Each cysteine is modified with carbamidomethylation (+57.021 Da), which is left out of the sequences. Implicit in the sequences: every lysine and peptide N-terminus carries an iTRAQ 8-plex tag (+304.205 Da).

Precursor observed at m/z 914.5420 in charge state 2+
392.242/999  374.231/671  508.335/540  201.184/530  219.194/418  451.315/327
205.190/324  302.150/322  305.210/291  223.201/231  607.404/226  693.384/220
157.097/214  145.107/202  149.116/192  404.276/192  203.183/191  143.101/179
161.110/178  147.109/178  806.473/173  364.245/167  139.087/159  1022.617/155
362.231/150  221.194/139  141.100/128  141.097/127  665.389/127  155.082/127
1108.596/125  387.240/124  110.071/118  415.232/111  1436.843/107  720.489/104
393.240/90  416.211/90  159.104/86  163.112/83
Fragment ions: 392.24: b1, 508.34: y2, 451.32: y1, 302.15: int. PGF, 305.21: intact tag, 607.40: y3, 693.38: b4, 806.47: b5, 364.25: a1, 1022.62: y7, 665.39: a4, 1108.60: b8, 415.23: int. PGFI, 1436.84: y11, 720.49: y4, 416.21: int. ITSN
Hits:
#1 SPGFITSNLVGK	high
Modified residues: only the fixed ones; Chemical formula: C69[13C]14H138N20[15N]2O23; Monoisotopic mass: 1827.0716 Da; Matched intensity: 45%; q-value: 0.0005; Taxon: Phaeodactylum tricornutum

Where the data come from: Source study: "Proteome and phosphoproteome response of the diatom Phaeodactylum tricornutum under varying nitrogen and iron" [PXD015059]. Source species: Phaeodactylum tricornutum. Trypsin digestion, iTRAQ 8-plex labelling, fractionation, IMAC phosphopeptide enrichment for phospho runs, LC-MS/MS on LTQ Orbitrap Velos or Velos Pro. The peptides result from digestion with trypsin. The instrument in this experiment was LTQ Orbitrap Velos.